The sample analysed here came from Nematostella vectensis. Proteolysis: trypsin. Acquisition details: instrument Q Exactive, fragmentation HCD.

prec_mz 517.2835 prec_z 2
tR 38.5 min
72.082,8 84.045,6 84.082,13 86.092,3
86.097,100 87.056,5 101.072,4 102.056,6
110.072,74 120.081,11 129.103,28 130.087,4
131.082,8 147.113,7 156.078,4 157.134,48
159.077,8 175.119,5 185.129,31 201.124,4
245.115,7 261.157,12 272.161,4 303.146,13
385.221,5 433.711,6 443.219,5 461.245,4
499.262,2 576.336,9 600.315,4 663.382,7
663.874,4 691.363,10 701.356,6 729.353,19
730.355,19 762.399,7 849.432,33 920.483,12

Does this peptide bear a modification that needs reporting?
No modification to report.

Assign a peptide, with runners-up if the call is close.
LASADTTLNK
How sure: high, 99%

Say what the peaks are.
- 84.08: K-17 immonium
- 86.10: L/I immonium
- 87.06: N immonium
- 129.10: y1-18
- 130.09: y1-17
- 131.08: int(AS-28)
- 147.11: y1
- 157.13: a2
- 159.08: int(AS)
- 185.13: b2
- 261.16: y2
- 272.16: b3
- 576.34: y5
- 691.36: y6
- 762.40: y7
- 849.43: y8